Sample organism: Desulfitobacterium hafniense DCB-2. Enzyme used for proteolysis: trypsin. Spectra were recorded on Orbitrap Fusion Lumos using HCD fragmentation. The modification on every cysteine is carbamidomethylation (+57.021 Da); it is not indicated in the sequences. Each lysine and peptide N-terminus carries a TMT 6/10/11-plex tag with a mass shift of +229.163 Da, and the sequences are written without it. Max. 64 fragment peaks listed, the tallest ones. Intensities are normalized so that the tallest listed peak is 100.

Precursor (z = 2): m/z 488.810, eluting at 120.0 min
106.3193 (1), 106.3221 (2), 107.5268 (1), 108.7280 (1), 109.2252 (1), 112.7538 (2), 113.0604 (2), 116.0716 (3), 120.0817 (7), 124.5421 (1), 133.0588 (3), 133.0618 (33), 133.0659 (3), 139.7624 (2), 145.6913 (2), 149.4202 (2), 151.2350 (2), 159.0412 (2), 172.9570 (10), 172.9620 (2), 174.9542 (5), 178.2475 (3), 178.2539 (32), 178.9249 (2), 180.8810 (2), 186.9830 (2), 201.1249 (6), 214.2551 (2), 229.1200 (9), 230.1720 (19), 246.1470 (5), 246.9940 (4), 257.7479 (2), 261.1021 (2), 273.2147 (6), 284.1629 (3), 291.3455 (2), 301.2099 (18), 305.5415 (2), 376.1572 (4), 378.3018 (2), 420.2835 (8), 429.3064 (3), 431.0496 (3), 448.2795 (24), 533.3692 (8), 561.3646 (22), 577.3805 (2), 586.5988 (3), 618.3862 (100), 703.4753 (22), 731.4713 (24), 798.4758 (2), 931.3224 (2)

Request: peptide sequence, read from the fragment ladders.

Since the precursor at m/z 488.810 has charge 2+, its neutral mass is 975.605 Da.

b series read N-terminus first; origin at a proton (1.007):
b1 301.2099: +300.2026 = A with the terminal +229.16
b2 448.2795: +147.0696 = F
b3 561.3646: +113.0851 = L/I
b4 618.3862: +57.0216 = G
b5 731.4713: +113.0851 = L/I
From the last b ion up to MH+ less water: 227.13 = tentatively A + R, or L/I + N, or Q + V, order unknown

What the steps support is AFLGL(227.13 Da); they leave the rest open. Any L could be I.

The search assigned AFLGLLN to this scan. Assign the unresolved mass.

LN accounts for the 227.13 gap (calc. 227.127).
Calculated mass 975.596 Da; observed 975.605 Da.

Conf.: 0.98
What each peak is: F immonium at 120.0817 | y1 at 133.0618 | y2-NH3 at 229.1200 | whole tag at 230.1720 | y2 at 246.1470 | a1 at 273.2147 | b1 at 301.2099 | a2 at 420.2835 | b2 at 448.2795 | a3 at 533.3692 | b3 at 561.3646 | b4 at 618.3862 | a5 at 703.4753 | b5 at 731.4713